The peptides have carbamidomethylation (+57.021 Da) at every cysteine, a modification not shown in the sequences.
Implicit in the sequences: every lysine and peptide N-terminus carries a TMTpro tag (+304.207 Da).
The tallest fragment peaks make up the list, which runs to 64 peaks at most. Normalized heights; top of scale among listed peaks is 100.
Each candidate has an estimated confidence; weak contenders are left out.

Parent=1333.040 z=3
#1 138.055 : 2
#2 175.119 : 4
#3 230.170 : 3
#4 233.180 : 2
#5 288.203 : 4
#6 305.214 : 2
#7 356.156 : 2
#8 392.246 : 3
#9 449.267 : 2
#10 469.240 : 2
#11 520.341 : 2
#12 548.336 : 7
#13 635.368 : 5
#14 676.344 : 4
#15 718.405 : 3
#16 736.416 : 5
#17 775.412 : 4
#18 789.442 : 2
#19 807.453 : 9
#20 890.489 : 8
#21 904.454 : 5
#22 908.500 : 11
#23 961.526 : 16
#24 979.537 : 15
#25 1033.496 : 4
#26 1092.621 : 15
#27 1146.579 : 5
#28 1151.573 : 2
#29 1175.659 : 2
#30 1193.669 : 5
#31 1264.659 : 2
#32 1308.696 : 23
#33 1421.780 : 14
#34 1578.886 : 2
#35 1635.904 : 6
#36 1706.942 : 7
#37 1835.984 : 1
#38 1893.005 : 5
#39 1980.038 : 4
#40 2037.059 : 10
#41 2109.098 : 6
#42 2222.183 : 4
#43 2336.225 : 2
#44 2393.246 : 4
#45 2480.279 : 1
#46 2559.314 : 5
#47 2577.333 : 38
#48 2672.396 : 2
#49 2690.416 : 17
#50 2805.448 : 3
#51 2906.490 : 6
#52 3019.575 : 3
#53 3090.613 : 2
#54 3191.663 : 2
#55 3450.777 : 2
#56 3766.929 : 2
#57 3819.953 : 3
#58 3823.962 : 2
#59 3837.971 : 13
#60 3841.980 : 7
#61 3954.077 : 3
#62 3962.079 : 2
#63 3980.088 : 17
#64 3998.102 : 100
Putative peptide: SGVSTATAITDIPSGNLAGSGEAGKLEEVMQELR
Match probability: 99%
Elemental formula: C157[13C]14H288N42[15N]4O60S | Calculated monoisotopic mass: 3996.0971 Da | Explained intensity: 48% | Backbone bonds with an ion: 26 of 33 | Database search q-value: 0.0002
Ions assigned: 175.12 (y1), 288.20 (y2), 305.21 (intact tag), 356.16 (int. PSGN), 392.25 (b1), 449.27 (b2), 469.24 (int. PSGNL), 520.34 (a3), 548.34 (b3), 635.37 (b4), 676.34 (y5), 718.41 (b5-18), 736.42 (b5), 775.41 (y6), 789.44 (b6-18), 807.45 (b6), 890.49 (b7-18), 904.45 (y7), 908.50 (b7), 961.53 (b8-18), 979.54 (b8), 1033.50 (y8), 1092.62 (b9), 1146.58 (y9), 1175.66 (b10-18), 1193.67 (b10), 1308.70 (b11), 1421.78 (b12), 1578.89 (y10), 1635.90 (y11), 1706.94 (y12), 1835.98 (y13), 1893.01 (y14), 1980.04 (y15), 2037.06 (y16), 2559.31 (y22-17), 2672.40 (y23-17)

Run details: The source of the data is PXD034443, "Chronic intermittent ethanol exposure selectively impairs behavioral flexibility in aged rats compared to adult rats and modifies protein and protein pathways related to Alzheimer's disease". Sampled organism(s): Rattus norvegicus. Proteins were cut into peptides with trypsin. Instrument of acquisition: Q Exactive HF.